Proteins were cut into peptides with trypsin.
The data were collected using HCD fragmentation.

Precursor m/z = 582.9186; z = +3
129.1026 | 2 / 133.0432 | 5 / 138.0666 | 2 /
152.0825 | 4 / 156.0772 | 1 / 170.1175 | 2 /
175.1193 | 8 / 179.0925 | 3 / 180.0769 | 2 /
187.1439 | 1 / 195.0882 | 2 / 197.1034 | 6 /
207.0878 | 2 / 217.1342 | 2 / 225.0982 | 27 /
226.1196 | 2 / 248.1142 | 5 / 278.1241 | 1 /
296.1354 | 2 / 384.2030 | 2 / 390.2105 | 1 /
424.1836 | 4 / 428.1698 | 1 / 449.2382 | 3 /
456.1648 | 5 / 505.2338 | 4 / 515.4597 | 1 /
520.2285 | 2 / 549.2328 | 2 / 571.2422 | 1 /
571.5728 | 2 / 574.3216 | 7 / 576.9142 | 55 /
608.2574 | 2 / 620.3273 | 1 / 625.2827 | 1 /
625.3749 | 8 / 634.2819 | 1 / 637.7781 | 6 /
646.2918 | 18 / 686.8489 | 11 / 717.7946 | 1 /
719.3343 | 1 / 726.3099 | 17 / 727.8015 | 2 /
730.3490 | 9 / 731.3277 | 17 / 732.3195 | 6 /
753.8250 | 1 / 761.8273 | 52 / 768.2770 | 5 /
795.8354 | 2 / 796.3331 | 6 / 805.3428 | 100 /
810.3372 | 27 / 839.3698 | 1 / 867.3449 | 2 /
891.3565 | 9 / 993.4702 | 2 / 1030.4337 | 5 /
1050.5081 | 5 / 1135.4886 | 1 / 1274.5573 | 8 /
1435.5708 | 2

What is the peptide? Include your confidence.
HSAC[Carbamidomethyl]PFRC[Carbamidomethyl]PNC[Carbamidomethyl]GQR, probability 99%

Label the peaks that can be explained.
- immonium C(cam), 133.0432
- y1, 175.1193
- a2, 197.1034
- b2-H2O, 207.0878
- b2, 225.0982
- b3-H2O, 278.1241
- b3, 296.1354
- a4, 428.1698
- b4, 456.1648
- y4, 520.2285
- precursor-H2O^3+, 576.9142
- y10-NH3^2+, 637.7781
- y10^2+, 646.2918
- y11-NH3^2+, 717.7946
- y11^2+, 726.3099
- y6, 731.3277
- y12^2+, 761.8273
- y13-H2O^2+, 796.3331
- y13^2+, 805.3428
- b7-NH3, 839.3698
- y7, 891.3565
- y8-NH3, 1030.4337
- y10-NH3, 1274.5573

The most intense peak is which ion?
m/z 805.3428 = y13^2+; the last 13 residues (SACPFRCPNCGQR), charge 2+.